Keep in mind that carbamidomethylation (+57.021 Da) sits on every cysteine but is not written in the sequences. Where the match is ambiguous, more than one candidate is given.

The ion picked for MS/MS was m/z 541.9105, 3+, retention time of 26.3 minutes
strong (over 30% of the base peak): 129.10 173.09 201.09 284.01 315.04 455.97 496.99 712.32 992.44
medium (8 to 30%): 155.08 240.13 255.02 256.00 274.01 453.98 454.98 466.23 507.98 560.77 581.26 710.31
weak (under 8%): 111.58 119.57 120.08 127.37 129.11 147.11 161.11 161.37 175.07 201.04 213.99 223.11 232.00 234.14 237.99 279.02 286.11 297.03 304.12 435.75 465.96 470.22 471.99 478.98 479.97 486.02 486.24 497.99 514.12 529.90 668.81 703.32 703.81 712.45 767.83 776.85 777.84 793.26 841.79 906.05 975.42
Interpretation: AESSEKPNAEDMTSK
Certainty: very high
Modifications: none
Chemical formula: C64H106N18O29S
Precursor error: +0.2 ppm
Matched intensity: 46%
Source protein: Protein arginine N-methyltransferase 1 (PRMT1, Q99873)
Species: Homo sapiens
Order not shown by the fragments: S4-E5, P7-A9, M12-T13
Ions assigned:
y13++	712.32
a2	173.09
y9	992.44
y1-H2O	129.10
b2	201.09
y10++	560.77
y4	466.23
y6	710.31
y5	581.26
y12++	668.81
y2	234.14
y13-NH3++	703.81
y14-H2O++	767.83
y14++	776.85
y13-H2O++	703.32
y9-NH3	975.42
y1	147.11
int. ESS	304.12
int. ESS-H2O	286.11
int. SS	175.07

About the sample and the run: Origin (species): Homo sapiens. Fragmentation was carried out by HCD.